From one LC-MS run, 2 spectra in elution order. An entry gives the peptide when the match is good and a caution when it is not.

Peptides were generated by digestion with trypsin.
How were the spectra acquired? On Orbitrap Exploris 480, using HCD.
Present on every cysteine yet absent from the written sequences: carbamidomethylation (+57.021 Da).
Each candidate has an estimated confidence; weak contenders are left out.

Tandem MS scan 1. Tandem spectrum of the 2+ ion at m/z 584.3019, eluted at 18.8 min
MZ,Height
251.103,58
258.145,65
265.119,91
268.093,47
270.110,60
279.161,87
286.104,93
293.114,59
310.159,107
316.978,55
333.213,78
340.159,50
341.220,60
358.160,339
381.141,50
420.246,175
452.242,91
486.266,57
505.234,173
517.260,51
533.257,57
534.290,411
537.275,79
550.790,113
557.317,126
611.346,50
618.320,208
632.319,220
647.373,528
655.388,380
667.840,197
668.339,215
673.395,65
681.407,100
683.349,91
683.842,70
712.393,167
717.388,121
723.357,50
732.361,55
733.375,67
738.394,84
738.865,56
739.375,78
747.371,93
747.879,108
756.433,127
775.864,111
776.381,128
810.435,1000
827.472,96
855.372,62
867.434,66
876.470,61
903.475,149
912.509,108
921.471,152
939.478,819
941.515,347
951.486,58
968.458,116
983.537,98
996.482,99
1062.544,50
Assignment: unidentified
Measured neutral mass: 1166.589 Da

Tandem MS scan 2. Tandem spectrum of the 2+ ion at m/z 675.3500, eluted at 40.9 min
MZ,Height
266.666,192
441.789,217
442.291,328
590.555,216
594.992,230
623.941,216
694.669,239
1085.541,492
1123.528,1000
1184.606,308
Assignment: IIQHSGTYAGFR (prob. 30%)
Measured neutral mass: 1348.685 Da
Fragment assignments: {"y10": 1123.53}